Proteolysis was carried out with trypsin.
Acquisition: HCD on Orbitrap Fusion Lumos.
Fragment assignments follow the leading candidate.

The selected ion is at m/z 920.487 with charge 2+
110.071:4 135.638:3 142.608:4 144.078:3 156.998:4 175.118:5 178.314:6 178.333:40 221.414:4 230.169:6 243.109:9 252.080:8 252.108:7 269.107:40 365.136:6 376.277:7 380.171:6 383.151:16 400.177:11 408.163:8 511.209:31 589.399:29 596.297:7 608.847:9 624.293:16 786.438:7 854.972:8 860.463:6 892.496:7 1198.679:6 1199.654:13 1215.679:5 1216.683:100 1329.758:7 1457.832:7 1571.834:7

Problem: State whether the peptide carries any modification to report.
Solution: Yes. To report: a TMT 6/10/11-plex tag on K13.

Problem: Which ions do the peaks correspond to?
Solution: 110.071: immonium H, 175.118: y1, 230.169: cleaved tag, 243.109: int(NQ), 252.108: int(HN), 269.107: b2, 365.136: b3-H2O, 380.171: int(HNQ), 383.151: b3, 511.209: b4, 589.399: y3, 596.297: a5, 608.847: y9(2+), 624.293: b5, 786.438: y12(2+), 854.972: y13(2+), 892.496: y6, 1198.679: y9-H2O, 1199.654: y9-NH3, 1216.683: y9, 1329.758: y10, 1457.832: y11

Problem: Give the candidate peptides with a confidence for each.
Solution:
1. MHNQIPQVTSDGK[TMT6plex]R, 99%

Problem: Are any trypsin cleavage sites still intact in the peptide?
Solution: The count is 1, after K13.

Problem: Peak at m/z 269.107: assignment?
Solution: The annotation at m/z 269.107 is b2, which stands for the first 2 residues (MH), charge 1+.

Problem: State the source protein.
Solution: ATP-dependent RNA helicase DDX1 (DDX1, Q92499), residues 387 to 400.

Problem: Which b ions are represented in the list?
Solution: b2, b3, b4 and b5.